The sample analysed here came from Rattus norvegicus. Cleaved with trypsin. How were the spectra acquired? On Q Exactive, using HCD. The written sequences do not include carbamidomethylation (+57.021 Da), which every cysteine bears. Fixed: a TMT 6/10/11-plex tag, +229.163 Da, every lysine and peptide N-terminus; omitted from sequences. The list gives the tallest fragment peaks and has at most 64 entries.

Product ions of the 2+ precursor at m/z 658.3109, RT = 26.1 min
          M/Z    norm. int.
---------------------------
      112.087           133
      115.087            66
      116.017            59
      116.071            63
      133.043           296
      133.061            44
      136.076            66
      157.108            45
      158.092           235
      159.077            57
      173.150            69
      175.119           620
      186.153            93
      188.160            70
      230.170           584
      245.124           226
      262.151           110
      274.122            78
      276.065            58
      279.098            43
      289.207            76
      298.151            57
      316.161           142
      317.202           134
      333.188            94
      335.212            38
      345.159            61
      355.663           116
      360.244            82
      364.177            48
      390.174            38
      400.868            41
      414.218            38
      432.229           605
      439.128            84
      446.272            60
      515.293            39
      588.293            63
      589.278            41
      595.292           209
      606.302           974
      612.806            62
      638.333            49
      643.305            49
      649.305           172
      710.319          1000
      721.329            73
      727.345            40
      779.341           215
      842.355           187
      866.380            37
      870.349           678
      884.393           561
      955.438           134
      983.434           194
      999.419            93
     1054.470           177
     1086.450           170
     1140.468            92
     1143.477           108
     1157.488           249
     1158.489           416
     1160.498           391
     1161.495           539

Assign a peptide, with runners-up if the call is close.
SDYDCIASR (99%)

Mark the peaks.
R-NH3 immonium at 112.087, C(cam) immonium at 133.043, Y immonium at 136.076, y1-H2O at 157.108, y1-NH3 at 158.092, internal AS at 159.077, y1 at 175.119, tag ion at 230.170, y2-NH3 at 245.124, y2 at 262.151, internal CI at 274.122, internal DC at 276.065, internal DY at 279.098, a1 at 289.207, y3-NH3 at 316.161, b1 at 317.202, y3 at 333.188, internal CIA at 345.159, b2-H2O at 414.218, b2 at 432.229, internal YDC at 439.128, y4 at 446.272, y5-H2O at 588.293, y5-NH3 at 589.278, b3 at 595.292, y5 at 606.302, p-H2O++ at 649.305, b4 at 710.319, y6 at 721.329, a5 at 842.355, y7-H2O at 866.380, b5 at 870.349, y7 at 884.393, a6 at 955.438, b6 at 983.434, y8 at 999.419, b7 at 1054.470

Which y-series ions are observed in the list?
y1, y2, y3, y4, y5, y6, y7 and y8.

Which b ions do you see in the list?
b1, b2, b3, b4, b5, b6 and b7.

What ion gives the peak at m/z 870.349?
Ion: b5. m/z: 870.349. Corresponds to the first 5 residues (SDYDC), charge 1+.